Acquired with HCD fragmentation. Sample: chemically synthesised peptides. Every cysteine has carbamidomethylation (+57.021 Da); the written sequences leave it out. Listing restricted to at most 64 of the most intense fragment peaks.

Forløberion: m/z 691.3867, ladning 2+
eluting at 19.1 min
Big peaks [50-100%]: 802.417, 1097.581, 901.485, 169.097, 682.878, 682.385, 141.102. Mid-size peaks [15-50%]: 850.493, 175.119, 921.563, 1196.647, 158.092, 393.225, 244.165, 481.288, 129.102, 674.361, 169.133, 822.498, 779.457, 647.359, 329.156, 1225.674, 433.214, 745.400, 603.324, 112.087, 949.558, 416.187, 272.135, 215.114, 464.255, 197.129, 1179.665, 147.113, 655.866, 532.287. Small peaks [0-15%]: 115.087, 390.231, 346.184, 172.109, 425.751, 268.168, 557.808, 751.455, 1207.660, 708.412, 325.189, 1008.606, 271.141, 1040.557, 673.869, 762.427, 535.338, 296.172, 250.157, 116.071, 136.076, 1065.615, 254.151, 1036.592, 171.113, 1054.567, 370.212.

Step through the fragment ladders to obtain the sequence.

The 2+ precursor ion, m/z 691.3867, has neutral mass 1380.759 Da.

The y-ion series, read from the C-terminus, with a start of 19.018 (water plus a proton):
y1 175.119: +156.101 = R
y? 346.184: +171.065 = tentatively G + N, order unknown
y? 433.214: +87.030 = S
y? 532.287: +99.073 = V
y? 603.324: +71.037 = A
y? 674.361: +71.037 = A
y? 745.400: +71.039 = A
y? 802.417: +57.017 = G
y? 901.485: +99.068 = V
Subtracting the last y ion from MH+: 480.28 = a gap of unknown composition

Reading the b ions from the N-terminus, with a proton (1.007) as the start:
b2 169.097: +168.090 = tentatively A + P, order unknown
b3 268.168: +99.071 = V
b4 325.189: +57.021 = G
b5 481.288: +156.099 = R
b? 708.412: +227.124 = tentatively A + R, or L/I + N, or Q + V, order unknown
b? 779.457: +71.045 = A
b? 850.493: +71.036 = A
b? 949.558: +99.065 = V
b? 1036.592: +87.034 = S
b? 1207.660: +171.068 = tentatively G + N, order unknown
From the last b ion to the whole peptide (MH+, less water): 156.10 = R

Result: {168.090}VGRVGAAAVS{171.068}R, incomplete where a mass is shown.

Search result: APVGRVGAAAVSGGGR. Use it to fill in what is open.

168.090 Da is AP, whose residues add up to 168.090.
171.068 Da is GGG, whose residues add up to 171.064.
The whole peptide comes to 1380.759 Da, against 1380.759 measured.

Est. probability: 0.99
Ions assigned: immonium R-NH3 112.087 | a2 141.102 | y1-NH3 158.092 | b2 169.097 | int PV-CO 169.133 | int AV 171.113 | y1 175.119 | int PV 197.129 | y2-NH3 215.114 | b3-H2O 250.157 | int PVG 254.151 | b3 268.168 | int GAAA 271.141 | y3-NH3 272.135 | b4 325.189 | y4-NH3 329.156 | y4 346.184 | b9++ 390.231 | y5-NH3 416.187 | b10++ 425.751 | y5 433.214 | b5-NH3 464.255 | b5 481.288 | y6 532.287 | y13++ 557.808 | y7 603.324 | y15-NH3++ 647.359 | y15++ 655.866 | y8 674.361 | p-H2O++ 682.385 | p-NH3++ 682.878 | b8 708.412 | y9 745.400 | a9 751.455 | b9-NH3 762.427 | b9 779.457 | y10 802.417 | a10 822.498 | b10 850.493 | y11 901.485 | a11 921.563 | b11 949.558 | b12 1036.592 | y12-NH3 1040.557 | y13-NH3 1097.581 | a15 1179.665 | y14-NH3 1196.647 | b15 1207.660